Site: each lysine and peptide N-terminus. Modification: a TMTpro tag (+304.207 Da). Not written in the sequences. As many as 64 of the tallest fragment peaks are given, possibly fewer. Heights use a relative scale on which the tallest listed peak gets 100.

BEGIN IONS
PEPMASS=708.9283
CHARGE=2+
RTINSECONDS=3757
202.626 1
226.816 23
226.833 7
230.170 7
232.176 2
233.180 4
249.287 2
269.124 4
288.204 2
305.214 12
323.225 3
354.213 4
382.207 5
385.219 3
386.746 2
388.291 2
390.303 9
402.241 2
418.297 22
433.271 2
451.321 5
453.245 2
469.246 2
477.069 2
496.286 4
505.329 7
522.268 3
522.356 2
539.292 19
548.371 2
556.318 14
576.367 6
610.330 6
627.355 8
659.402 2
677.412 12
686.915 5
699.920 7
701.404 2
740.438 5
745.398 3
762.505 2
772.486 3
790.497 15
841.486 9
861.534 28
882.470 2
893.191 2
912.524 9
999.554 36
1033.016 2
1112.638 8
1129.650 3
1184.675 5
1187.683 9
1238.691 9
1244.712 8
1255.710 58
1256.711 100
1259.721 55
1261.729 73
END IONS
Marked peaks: y2 at 288.204; y3 at 402.241; y5 at 556.318; y6 at 627.355; y7 at 740.438; y8 at 841.486; y9 at 912.524; y10 at 999.554; b1 at 418.297; b2 at 505.329; b3 at 576.367; b4 at 677.412; b5 at 790.497; b6 at 861.534; b9 at 1129.650; y3-NH3 at 385.219; y5-NH3 at 539.292; y6-NH3 at 610.330; b4-H2O at 659.402; b5-H2O at 772.486; a1 at 390.303; a3 at 548.371; a5 at 762.505; p-H2O++ at 699.920; int. PGN at 269.124; int. PGNI at 382.207; intact tag at 305.214
Match: LSATLAPGNIR (0.99)
Modified residues: only the fixed ones; Formula: C56[13C]7H110N16[15N]2O18; Error: -0.0 ppm; Backbone bonds with an ion: 8 of 10; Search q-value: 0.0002; From protein: Cell wall surface anchor family protein (Bd2582, Q6MK32); Residues: 810-820; Organism: Bdellovibrio bacteriovorus

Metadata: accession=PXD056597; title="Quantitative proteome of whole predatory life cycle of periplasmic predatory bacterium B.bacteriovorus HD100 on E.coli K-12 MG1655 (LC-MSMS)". Sampled organism(s): Bdellovibrio bacteriovorus HD100. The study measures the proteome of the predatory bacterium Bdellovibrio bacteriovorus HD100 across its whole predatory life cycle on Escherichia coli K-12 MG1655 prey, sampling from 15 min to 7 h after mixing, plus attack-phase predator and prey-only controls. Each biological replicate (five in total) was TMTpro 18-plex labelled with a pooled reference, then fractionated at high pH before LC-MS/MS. Protease used: trypsin. Measured on Orbitrap Fusion Lumos.